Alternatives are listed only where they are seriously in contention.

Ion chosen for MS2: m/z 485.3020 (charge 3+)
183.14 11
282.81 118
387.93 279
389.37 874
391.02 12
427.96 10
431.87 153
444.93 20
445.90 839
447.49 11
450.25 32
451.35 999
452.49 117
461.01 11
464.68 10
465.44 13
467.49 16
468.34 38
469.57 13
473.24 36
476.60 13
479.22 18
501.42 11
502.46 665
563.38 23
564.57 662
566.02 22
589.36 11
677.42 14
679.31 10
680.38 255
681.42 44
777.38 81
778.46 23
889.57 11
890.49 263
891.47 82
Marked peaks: {"y1 +K[TMTpro]": 451.35, "y2 +I": 564.57, "y2^2+": 282.81, "y4^2+ +PL": 387.93, "y5 +D": 889.57, "b1 +[TMTpro]-Y": 468.34, "b3 +PD": 680.38, "b4 +P": 777.38, "b4^2+": 389.37, "b5 +L": 890.49, "b6^2+ +I": 502.46, "y1 isotope": 452.49, "b3 isotope": 681.42, "b4 isotope": 778.46, "b5 isotope": 891.47}
Possible peptides: {"[TMTpro]-YPDPLIK[TMTpro]": 0.99}
Modified residues: a TMTpro tag on the N-terminus and a TMTpro tag on K7
Elemental formula: C57[13C]14H114N10[15N]4O17
Theoretical neutral mass: 1452.8837 Da
Matched intensity: 78%
Backbone bonds with an ion: 6 of 6

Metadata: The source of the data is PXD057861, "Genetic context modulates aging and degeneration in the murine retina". Taxonomy: Mus musculus. Recorded for this sample: material: retina; mixed conditions: nine mouse strains at 4, 12 and 18 months, both sexes, plus pooled carrier channel. Peptides were generated by digestion with trypsin. Instrument: Orbitrap Eclipse; fragmentation: CID. Fragment masses are of low resolution, good to about 0.5 m/z.